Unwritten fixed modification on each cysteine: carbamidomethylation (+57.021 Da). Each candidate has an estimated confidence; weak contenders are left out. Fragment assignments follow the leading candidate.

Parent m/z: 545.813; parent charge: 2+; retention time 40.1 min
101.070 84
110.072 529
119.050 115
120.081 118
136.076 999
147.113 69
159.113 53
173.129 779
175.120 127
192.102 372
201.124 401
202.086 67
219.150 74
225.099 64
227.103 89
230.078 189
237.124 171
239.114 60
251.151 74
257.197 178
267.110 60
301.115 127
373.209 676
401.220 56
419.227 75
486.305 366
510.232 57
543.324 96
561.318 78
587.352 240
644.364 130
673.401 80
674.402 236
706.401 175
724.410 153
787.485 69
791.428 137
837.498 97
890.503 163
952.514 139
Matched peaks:
- y1 +K, 147.113
- y3 +PE, 373.209
- y6 +TAV, 644.364
- y7 +F, 791.428
- y8 +V, 890.503
- b2 +TV, 201.124
- a2, 173.129
- int(VFTA), 419.227
- imm(F), 120.081
Rank 1: TVVFTAVPEK
Reliability: very high, 99%
Mods: none | Chemical formula: C51H83N11O15 | Bond coverage: 5 of 9 | Protein match: BIG2 domain-containing protein (HMPREF9195_01291, A0AA87NSU6) | Precursor neutral mass: 1089.611 Da | Stretches of unproven order: T1-V2, T5-V7, P8-E9
Likely also present: YTGVEHSPQNIDLHTPLTR (4+), giving y1 175.120, y4 486.305, y5 587.352, y6 724.410, y7 837.498

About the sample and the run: Comparative genomics of bovine digital dermatitis treponemes, human treponemes and a bovine gastrointestinal treponeme, supported by shotgun proteomics of the sequenced strains grown in routine culture. Proteomes were used to confirm expression of genes unique to bovine strains, such as the phosphate utilisation cluster and the mannuronic acid sugar pathway. Recorded for this sample: material: cell pellet. The peptides come from proteins digested with trypsin. Measurements were performed with Q Exactive as the instrument.